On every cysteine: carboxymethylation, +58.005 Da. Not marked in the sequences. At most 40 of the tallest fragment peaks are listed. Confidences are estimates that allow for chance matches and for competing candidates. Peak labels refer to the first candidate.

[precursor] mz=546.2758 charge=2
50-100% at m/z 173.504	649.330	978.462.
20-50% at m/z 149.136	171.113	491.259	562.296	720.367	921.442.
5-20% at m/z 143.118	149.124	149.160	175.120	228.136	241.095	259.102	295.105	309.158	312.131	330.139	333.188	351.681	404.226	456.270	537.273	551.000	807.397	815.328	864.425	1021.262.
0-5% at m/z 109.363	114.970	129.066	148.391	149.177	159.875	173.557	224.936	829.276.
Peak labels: 143.118 a2 | 171.113 b2 | 175.120 y1 | 228.136 b3 | 259.102 internal GGGS | 333.188 y3 | 351.681 y8-H2O 2+ | 404.226 y4 | 491.259 y5 | 537.273 precursor-H2O 2+ | 562.296 y6 | 649.330 y7 | 720.367 y8 | 807.397 y9 | 864.425 y10 | 921.442 y11 | 978.462 y12
Rank 1: IGGGSASASAASR (confidence 0.99)
Modified residues: none
Formula: C42H74N16O18
Mass error: +0.3 ppm
Explained intensity: 71%
Observed mass: 1090.537 Da

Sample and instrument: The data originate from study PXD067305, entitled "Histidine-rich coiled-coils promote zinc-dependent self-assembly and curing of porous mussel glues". Species of origin: Mytilus edulis. Enzymatic digestion was performed using trypsin. Mass spectrometer used: Orbitrap Fusion.